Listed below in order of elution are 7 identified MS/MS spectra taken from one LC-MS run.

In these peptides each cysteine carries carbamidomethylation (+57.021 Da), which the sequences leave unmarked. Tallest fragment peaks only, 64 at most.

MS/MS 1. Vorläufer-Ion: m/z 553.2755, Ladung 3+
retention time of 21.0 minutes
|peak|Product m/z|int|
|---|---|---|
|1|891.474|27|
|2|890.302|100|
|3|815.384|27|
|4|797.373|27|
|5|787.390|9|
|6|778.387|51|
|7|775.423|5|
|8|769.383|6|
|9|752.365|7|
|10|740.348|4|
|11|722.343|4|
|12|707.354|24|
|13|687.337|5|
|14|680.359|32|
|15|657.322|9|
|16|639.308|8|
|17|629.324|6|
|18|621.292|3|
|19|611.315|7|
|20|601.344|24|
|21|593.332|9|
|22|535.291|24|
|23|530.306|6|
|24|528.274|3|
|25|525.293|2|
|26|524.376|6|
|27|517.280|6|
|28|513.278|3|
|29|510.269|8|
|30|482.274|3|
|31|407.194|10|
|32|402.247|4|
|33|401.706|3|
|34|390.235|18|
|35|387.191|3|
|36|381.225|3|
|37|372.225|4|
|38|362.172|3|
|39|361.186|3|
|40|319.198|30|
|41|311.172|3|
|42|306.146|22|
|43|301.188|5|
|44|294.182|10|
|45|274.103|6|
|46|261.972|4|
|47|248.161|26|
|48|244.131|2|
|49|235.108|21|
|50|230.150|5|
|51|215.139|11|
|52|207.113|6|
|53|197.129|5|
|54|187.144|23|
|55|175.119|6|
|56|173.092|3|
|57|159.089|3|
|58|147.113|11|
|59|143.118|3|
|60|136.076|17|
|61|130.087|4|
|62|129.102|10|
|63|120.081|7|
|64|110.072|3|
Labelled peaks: {"147.113": "y1", "294.182": "y2", "593.332": "y5", "680.359": "y6", "528.274": "b4", "657.322": "b5", "815.384": "b7", "129.102": "y1-18", "130.087": "y1-17", "390.235": "y3-17", "621.292": "y11-18(2+)", "381.225": "b3-18", "510.269": "b4-18", "639.308": "b5-18", "740.348": "b6-18", "797.373": "b7-18", "215.139": "a2", "629.324": "a5", "787.390": "a7", "274.103": "int. SGE", "120.081": "immonium F", "136.076": "immonium Y"}
Best match: ELREETGYSGEIFK [0.99]
Chemical formula: C73H112N18O26
Intensity explained: 32%
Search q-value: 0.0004
Neutral mass: 1656.805 Da
Order not fixed by the main ion series: E1-E4, T6-G7, G10-I12

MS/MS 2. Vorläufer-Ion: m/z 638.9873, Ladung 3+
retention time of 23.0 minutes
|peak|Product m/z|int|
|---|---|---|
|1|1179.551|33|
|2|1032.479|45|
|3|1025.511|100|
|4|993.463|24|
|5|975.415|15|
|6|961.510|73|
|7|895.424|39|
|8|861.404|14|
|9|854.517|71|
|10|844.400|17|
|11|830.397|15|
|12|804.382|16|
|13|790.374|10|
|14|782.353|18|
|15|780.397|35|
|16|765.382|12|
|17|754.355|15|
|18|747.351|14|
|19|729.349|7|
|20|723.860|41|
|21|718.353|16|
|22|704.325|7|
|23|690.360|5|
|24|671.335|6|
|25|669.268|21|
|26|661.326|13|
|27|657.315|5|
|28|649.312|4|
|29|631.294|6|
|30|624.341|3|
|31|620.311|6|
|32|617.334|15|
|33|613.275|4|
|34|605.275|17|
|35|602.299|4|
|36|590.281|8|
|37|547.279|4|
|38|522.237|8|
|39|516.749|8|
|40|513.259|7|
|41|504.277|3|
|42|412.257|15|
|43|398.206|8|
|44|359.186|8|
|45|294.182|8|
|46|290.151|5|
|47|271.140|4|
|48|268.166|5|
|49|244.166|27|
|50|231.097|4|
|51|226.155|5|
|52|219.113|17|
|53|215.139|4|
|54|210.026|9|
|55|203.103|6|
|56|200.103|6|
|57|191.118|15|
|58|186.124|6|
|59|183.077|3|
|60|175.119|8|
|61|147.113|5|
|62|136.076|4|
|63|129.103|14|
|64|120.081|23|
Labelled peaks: {"147.113": "y1", "244.166": "y2", "504.277": "y4", "1025.511": "y8", "513.259": "y8(2+)", "219.113": "b2", "290.151": "b3", "649.312": "b12(2+)", "129.103": "y1-18", "226.155": "y2-18", "961.510": "y8-64", "191.118": "a2", "271.140": "int. AAQ", "522.237": "int. PYFN", "669.268": "int. PYFNM(ox)", "782.353": "int. PYFNM(ox)I", "120.081": "immonium F", "136.076": "immonium Y"}
Best match: FAAQADTGKPYFNM(ox)IPK [0.99]
Chemical formula: C88H131N21O25S
Intensity explained: 36%
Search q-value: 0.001
Neutral mass: 1913.940 Da
Order not fixed by the main ion series: F1-A2, Q4-K9, P10-F12, M14-I15
Likely interfering peptide: NNPGSPGLFHDYSAVANR [z=3] - y1 175.119, y6 617.334, y7 780.397, y8 895.424, y9 1032.479, y10 1179.551

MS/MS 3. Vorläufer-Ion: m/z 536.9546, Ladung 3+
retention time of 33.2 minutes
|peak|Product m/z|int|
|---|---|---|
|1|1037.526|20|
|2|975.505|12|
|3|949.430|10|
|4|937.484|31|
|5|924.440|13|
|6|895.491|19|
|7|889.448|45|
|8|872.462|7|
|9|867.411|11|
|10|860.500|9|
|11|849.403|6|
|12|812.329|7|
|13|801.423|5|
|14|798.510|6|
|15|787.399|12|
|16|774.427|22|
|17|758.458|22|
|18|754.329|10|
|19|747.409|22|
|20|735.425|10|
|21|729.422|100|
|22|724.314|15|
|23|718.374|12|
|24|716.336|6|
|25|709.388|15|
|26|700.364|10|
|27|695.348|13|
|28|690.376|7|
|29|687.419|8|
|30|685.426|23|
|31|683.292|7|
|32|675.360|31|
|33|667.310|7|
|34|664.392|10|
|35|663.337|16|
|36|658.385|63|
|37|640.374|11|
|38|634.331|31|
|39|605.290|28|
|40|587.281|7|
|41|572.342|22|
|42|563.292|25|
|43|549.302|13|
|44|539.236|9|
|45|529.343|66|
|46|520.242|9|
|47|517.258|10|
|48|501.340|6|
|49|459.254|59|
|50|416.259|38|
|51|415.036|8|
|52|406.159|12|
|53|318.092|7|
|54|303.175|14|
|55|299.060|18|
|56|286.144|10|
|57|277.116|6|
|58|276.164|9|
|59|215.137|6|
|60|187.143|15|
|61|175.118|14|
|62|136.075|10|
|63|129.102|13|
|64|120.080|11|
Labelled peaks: {"459.254": "y5", "572.342": "y6", "709.388": "y7", "895.491": "y9", "663.337": "y13(2+)", "1037.526": "b10", "129.102": "y1-18"}
Best match: LGLSDDLSVHIPSAGK [0.90]
Chemical formula: C70H117N19O24
Intensity explained: 14%
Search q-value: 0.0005
Neutral mass: 1607.842 Da
Order not fixed by the main ion series: L1-L3, S4-L7, S8-V9, P12-K16

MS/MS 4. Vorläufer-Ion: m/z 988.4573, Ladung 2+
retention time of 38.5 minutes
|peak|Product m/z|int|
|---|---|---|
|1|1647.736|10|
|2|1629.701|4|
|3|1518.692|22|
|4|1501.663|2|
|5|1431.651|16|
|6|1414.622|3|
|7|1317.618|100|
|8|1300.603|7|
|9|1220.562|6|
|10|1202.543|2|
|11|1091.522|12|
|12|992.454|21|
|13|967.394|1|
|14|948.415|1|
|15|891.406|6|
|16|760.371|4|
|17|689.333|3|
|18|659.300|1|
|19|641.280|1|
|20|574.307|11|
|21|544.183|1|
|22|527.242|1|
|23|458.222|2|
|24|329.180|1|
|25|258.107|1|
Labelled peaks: {"574.307": "y4", "689.333": "y5", "760.371": "y6", "891.406": "y7", "992.454": "y8", "1091.522": "y9", "1220.562": "y10", "1317.618": "y11", "1431.651": "y12", "1518.692": "y13", "1647.736": "y14", "329.180": "b3", "458.222": "b4", "659.300": "b6", "1202.543": "y10-18", "1300.603": "y11-17", "1414.622": "y12-17", "1501.663": "y13-17", "527.242": "b5-18", "641.280": "b6-18", "258.107": "int. QE"}
Best match: SLQESNPEVTMADWVNR [0.99]
Chemical formula: C83H130N24O30S
Intensity explained: 97%
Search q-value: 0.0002
Neutral mass: 1974.900 Da
Order not fixed by the main ion series: S1-Q3, W14-R17

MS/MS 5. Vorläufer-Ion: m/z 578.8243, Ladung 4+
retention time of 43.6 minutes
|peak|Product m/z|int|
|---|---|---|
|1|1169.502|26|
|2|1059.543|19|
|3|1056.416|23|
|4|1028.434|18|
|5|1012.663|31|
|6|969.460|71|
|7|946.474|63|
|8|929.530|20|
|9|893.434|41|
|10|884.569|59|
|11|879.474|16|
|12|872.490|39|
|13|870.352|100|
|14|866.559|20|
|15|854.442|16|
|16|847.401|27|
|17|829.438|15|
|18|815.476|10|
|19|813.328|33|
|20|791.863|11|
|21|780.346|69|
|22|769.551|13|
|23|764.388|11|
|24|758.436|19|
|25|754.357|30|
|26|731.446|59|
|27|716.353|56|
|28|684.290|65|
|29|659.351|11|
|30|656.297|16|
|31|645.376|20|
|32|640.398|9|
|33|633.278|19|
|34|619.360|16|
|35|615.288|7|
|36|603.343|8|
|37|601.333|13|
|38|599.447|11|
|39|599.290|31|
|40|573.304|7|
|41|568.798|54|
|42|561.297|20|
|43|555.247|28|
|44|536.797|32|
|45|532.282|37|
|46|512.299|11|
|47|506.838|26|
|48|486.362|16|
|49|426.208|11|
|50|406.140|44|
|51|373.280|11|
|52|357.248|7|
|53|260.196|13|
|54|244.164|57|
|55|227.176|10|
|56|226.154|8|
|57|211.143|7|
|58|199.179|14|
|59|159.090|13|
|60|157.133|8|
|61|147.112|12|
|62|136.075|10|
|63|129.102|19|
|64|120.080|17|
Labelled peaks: {"147.112": "y1", "260.196": "y2", "373.280": "y3", "486.362": "y4", "599.447": "y5", "769.551": "y7", "884.569": "y8", "1012.663": "y9", "506.838": "y9(2+)", "129.102": "y1-18", "866.559": "y8-18", "426.208": "b4-18", "555.247": "b5-18", "684.290": "b6-18", "813.328": "b7-18", "870.352": "b8-18", "1056.416": "b9-18", "1169.502": "b10-18", "791.863": "b14-18(2+)", "159.090": "immonium W"}
Best match: EASREEEGWIIKDGIIIIIK [0.90]
Chemical formula: C105H174N26O32
Intensity explained: 33%
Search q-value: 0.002
Neutral mass: 2311.268 Da
Order not fixed by the main ion series: E1-I11, G14-I15

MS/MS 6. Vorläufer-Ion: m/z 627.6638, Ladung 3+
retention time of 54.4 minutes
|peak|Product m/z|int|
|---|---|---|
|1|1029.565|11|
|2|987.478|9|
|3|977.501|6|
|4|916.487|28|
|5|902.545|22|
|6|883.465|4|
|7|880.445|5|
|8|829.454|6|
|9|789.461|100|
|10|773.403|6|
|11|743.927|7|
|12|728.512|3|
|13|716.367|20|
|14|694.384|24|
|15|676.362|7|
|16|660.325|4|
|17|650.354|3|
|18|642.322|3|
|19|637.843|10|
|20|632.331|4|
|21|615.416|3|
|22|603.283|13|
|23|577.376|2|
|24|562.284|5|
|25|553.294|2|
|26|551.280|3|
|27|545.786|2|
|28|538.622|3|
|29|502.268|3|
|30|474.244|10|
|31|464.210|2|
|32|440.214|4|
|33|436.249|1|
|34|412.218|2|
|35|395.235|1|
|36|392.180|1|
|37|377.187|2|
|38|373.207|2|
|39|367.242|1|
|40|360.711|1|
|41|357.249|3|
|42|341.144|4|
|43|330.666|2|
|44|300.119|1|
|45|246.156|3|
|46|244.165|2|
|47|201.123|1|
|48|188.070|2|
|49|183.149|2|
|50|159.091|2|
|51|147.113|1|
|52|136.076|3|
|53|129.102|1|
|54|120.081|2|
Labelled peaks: {"246.156": "y2", "603.283": "y5", "716.367": "y6", "829.454": "y7", "916.487": "y8", "1029.565": "y9", "300.119": "b3", "341.144": "int. PQD", "440.214": "int. PQDV", "551.280": "int. PLPQD", "553.294": "int. PQDVI", "650.354": "int. PLPQDV"}
Best match: SDPLPQDVISIIQNDAR [0.90]
Chemical formula: C80H133N23O29
Intensity explained: 26%
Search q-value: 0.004
Neutral mass: 1879.970 Da
Order not fixed by the main ion series: S1-P3, L4-V8, Q13-D15, A16-R17

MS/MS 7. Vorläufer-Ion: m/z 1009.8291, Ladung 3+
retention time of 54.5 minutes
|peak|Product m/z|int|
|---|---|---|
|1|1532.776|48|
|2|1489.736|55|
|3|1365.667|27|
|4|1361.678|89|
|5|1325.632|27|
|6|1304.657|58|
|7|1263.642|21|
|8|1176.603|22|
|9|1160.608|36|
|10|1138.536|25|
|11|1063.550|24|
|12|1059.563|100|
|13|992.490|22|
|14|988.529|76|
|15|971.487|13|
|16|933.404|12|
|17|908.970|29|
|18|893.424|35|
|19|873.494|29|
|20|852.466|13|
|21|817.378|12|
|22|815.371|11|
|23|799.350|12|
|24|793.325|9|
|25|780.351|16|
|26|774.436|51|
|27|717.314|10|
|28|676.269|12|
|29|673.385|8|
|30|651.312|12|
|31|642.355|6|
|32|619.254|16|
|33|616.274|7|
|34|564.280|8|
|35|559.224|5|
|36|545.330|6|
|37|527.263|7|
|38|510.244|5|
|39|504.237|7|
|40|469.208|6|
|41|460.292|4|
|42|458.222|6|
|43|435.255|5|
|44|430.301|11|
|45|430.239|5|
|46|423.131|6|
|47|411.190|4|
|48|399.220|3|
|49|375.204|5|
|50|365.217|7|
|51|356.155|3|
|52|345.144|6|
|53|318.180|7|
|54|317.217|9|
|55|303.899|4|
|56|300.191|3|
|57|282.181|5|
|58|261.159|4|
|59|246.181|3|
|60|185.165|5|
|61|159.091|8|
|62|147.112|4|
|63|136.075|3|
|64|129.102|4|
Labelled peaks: {"147.112": "y1", "246.181": "y2", "317.217": "y3", "430.301": "y4", "545.330": "y5", "673.385": "y6", "774.436": "y7", "873.494": "y8", "988.529": "y9", "1059.563": "y10", "1160.608": "y11", "1304.657": "y13", "1361.678": "y14", "1489.736": "y16", "300.191": "b3", "1138.536": "b10", "129.102": "y1-18", "971.487": "y9-17", "282.181": "b3-18", "185.165": "a2", "399.220": "int. DIAV", "423.131": "int. FCD", "458.222": "int. TQDI", "619.254": "int. PVFCD", "136.075": "immonium Y", "159.091": "immonium W"}
Best match: LVSYGPVFCDITWGAGGSTADVTQDIAVK [0.99]
Chemical formula: C135H207N33O44S
Intensity explained: 57%
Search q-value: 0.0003
Neutral mass: 3026.465 Da
Order not fixed by the main ion series: L1-S3, Y4-D10, I11-W13, G14-A15, G17-S18

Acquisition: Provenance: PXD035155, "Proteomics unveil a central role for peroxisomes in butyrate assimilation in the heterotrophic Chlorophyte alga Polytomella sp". This one is from Polytomella sp. SAG 198.80. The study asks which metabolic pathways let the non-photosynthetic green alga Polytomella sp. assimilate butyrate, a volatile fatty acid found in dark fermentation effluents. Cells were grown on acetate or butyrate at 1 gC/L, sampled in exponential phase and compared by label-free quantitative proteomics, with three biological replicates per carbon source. Conditions of this sample: strain: SAG 198.80; material: cells; medium: HAP medium with acetate (1 gC/L); time: exponential growth phase. Peptides were produced with trypsin as the protease. Mass spectrometer: Q Exactive HF.